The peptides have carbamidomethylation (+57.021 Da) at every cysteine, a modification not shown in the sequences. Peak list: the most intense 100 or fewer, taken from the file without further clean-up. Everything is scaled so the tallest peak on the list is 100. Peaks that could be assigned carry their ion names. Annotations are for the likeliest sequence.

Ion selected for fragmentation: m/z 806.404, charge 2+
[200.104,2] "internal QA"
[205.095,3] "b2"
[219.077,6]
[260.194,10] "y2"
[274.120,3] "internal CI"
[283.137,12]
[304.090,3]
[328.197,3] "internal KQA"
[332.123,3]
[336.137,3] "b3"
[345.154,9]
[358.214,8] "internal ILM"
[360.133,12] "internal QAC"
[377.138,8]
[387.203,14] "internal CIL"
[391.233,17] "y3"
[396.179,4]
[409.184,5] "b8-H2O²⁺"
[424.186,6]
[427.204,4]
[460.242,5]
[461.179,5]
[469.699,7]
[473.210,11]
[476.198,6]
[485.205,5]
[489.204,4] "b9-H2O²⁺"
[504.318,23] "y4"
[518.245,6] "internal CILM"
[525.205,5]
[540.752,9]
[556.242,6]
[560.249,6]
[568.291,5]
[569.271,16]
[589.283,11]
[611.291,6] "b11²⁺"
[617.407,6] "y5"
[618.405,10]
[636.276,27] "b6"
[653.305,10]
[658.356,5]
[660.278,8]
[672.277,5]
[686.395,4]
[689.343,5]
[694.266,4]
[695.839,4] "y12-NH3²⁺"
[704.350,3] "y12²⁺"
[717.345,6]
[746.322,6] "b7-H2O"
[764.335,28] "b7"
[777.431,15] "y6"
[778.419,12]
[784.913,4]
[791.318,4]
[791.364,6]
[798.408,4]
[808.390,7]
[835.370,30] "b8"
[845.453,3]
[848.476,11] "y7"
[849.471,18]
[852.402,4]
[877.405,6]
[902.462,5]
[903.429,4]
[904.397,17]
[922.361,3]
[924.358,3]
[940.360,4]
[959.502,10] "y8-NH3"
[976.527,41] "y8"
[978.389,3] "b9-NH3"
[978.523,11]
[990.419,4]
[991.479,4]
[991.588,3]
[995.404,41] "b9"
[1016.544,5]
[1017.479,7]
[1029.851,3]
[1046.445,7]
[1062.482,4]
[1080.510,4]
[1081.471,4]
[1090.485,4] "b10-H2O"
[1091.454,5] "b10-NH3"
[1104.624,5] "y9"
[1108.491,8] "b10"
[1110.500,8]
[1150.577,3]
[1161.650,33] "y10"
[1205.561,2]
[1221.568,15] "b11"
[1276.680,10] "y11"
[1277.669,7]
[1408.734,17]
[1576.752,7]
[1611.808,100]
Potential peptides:
1. GFMDGKQACILMIK: 99%
Calculated monoisotopic mass: 1610.7983 Da
Bonds covered: 11 of 13
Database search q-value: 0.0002
Protein's organism: Mus musculus
Precursor neutral mass: 1610.793 Da
Order taken from the database: G1-F2, I13-K14

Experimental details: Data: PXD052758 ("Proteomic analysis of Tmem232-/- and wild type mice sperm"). Organism(s): Mus musculus. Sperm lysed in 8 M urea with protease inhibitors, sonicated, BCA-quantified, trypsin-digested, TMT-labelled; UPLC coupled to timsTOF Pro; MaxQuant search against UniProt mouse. Digestion protease: trypsin. Source instrument: timsTOF Pro. These are deconvoluted peaks, so an ion of higher charge, the precursor included, can appear at its 1+ m/z.